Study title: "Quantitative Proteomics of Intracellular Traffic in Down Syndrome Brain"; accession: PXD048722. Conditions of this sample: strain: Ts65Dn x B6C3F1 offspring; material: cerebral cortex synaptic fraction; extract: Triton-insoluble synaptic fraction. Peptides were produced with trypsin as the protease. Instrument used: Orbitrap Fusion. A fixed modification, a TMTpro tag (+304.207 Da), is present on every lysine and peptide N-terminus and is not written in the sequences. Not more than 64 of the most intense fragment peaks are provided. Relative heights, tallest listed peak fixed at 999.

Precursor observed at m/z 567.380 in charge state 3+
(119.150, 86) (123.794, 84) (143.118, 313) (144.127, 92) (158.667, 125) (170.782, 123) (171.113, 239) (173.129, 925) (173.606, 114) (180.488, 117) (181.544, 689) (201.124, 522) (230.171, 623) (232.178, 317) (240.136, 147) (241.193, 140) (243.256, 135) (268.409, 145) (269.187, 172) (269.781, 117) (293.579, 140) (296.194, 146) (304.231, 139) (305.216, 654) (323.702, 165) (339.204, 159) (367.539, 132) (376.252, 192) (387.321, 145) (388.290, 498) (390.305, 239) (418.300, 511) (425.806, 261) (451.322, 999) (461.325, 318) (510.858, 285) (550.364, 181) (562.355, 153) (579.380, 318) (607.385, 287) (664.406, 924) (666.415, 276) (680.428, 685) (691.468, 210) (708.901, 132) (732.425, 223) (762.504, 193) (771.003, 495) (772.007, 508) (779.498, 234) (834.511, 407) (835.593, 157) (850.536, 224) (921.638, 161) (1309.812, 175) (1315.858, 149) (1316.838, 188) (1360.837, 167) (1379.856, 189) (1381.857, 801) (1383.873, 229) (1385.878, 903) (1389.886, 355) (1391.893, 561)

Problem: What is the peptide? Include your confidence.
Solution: IKAVTQK
Certainty: almost certain

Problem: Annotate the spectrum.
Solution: [(305.216, "intact tag"), (390.305, "a1"), (418.300, "b1"), (425.806, "b2++"), (451.322, "y1"), (461.325, "b3++"), (510.858, "b4++"), (562.355, "y2-NH3"), (579.380, "y2"), (680.428, "y3"), (779.498, "y4"), (850.536, "y5"), (921.638, "b3")]

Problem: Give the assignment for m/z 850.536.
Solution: m/z 850.536 = y5; the last 5 residues (AVTQK), charge 1+.

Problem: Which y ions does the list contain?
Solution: y1, y2, y3, y4 and y5.

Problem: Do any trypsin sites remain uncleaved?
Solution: Yes; the enzyme missed 1, after K2.

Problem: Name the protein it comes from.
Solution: Spectrin alpha chain, non-erythrocytic 1 (Sptan1, P16546), residues 840 to 846 (other genes whose proteins hold it: 1).